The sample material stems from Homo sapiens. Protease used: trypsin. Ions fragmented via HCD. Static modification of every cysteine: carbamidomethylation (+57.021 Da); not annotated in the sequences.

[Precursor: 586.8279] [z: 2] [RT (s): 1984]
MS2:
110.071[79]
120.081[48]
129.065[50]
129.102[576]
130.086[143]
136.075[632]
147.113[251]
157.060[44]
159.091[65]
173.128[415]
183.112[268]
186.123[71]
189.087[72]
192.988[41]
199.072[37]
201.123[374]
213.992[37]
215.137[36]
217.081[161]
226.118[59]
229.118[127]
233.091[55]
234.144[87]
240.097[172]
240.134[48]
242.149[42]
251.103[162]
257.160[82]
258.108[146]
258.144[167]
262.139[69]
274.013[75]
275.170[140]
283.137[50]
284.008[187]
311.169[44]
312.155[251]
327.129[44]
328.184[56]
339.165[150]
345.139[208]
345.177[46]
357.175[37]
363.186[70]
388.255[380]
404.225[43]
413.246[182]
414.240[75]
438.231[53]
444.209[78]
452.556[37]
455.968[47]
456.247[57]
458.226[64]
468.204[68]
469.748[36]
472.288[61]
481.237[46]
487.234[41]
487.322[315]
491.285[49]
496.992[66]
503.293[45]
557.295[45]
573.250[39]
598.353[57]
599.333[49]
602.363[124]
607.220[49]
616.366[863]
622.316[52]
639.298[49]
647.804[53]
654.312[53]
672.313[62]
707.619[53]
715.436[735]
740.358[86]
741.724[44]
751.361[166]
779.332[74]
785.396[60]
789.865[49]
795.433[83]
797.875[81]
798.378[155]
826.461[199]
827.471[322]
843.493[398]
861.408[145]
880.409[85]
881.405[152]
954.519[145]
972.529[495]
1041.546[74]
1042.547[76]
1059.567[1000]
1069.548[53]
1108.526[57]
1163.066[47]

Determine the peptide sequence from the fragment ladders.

Converting the precursor at m/z 586.8279 (2+) to neutral mass gives 1171.641 Da.

y fragments, read from the C-terminus, starting with one water and one proton (19.018):
y1 147.113: +128.095 = K
y2 275.170: +128.057 = Q
y3 388.255: +113.085 = L/I
y4 487.322: +99.067 = V
y5 616.366: +129.044 = E
y6 715.436: +99.070 = V
y7 843.493: +128.057 = Q
y8 972.529: +129.036 = E
y9 1059.567: +87.038 = S
Last y ion to MH+: 113.08 = L/I

b fragments, read from the N-terminus, starting with one proton (1.007):
b2 201.123: +200.116 = a mass that would fit L/I + S, or T + V
b4 458.226: +257.103 = a mass that would fit A + W, or C(+57.02) + P, or E + Q
b5 557.295: +99.069 = V
b7 785.396: +228.101 = a mass that would fit D + L/I, or E + V, or M + P, or N + N
What is left from the last b ion to MH+ less water: 369.24 = an unassigned stretch

Assigned peptide ISEQVEVLQK, theoretical mass 1171.645 Da. The masses do not tell L from I, so that choice is not read from the ladders.

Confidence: almost certain, 99%
Identified fragments:
129.102 → y1-H2O
130.086 → y1-NH3
147.113 → y1
173.128 → a2
183.112 → b2-H2O
189.087 → internal SE-CO
199.072 → internal SE-H2O
201.123 → b2
217.081 → internal SE
229.118 → internal VE
240.097 → internal EQ-H2O
242.149 → internal LQ
257.160 → y2-H2O
258.108 → internal EQ
258.144 → y2-NH3
275.170 → y2
312.155 → b3-H2O
327.129 → internal SEQ-H2O
328.184 → internal VEV
339.165 → internal EQV-H2O
345.139 → internal SEQ
357.175 → internal EQV
388.255 → y3
413.246 → y7-H2O^2
444.209 → internal SEQV
456.247 → internal QVEV
458.226 → b4
487.322 → y4
557.295 → b5
598.353 → y5-H2O
599.333 → y5-NH3
616.366 → y5
715.436 → y6
785.396 → b7
826.461 → y7-NH3
843.493 → y7
954.519 → y8-H2O
972.529 → y8
1041.546 → y9-H2O
1042.547 → y9-NH3
1059.567 → y9